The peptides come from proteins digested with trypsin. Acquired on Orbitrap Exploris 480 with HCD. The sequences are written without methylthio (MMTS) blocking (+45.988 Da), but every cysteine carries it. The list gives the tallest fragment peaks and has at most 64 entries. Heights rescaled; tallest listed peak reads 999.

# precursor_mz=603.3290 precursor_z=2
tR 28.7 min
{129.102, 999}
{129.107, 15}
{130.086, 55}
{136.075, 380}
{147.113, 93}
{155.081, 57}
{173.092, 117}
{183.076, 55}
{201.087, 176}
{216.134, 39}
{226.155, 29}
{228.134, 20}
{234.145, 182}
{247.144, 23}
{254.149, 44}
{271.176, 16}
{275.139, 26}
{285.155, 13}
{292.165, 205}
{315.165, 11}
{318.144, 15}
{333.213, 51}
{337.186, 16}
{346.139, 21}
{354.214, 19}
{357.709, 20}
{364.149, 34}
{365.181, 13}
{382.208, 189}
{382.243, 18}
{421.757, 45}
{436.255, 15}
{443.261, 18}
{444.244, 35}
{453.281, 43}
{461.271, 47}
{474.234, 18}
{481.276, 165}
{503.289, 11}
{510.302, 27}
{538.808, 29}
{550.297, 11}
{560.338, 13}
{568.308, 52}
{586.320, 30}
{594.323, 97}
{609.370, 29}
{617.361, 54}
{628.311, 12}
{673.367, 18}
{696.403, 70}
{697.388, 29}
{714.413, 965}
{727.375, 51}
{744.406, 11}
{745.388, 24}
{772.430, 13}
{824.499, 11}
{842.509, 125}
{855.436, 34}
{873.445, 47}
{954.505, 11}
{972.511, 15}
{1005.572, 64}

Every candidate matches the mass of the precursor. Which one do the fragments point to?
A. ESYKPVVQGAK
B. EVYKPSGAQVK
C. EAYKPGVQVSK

C, EAYKPGVQVSK. Matched b and y ions stand at 2 for A, 2 for B and 18 for C.

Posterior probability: 0.99
Annotation:
| m/z | ion |
|---|---|
| 129.102 | y1-H2O |
| 714.413 | y7 |
| 136.075 | imm(Y) |
| 292.165 | internal-YK |
| 382.208 | internal-PGVQ |
| 234.145 | y2 |
| 201.087 | b2 |
| 481.276 | internal-PGVQV |
| 842.509 | y8 |
| 173.092 | a2 |
| 594.323 | precursor-H2O²⁺ |
| 147.113 | y1 |
| 696.403 | y7-H2O |
| 1005.572 | y9 |
| 155.081 | internal-PG |
| 130.086 | y1-NH3 |
| 183.076 | b2-H2O |
| 617.361 | y6 |
| 568.308 | internal-PGVQVS |
| 727.375 | b7-H2O |
| 333.213 | y3 |
| 461.271 | y4 |
| 873.445 | b8 |
| 421.757 | y8²⁺ |
| 254.149 | internal-PGV |
| 216.134 | y2-H2O |
| 444.244 | y4-NH3 |
| 364.149 | b3 |
| 855.436 | b8-H2O |
| 697.388 | y7-NH3 |
| 538.808 | y10²⁺ |
| 226.155 | internal-KP |
| 745.388 | b7 |
| 346.139 | b3-H2O |
| 228.134 | internal-VQ |
| 357.709 | y7²⁺ |
| 474.234 | b4-H2O |
| 382.243 | internal-KPGV |
| 443.261 | y4-H2O |
| 972.511 | b9 |
| 285.155 | internal-GVQ |
| 560.338 | y5 |
| 628.311 | b6-H2O |
| 954.505 | b9-H2O |
| 503.289 | y9²⁺ |
| 824.499 | y8-H2O |
| 315.165 | internal-QVS |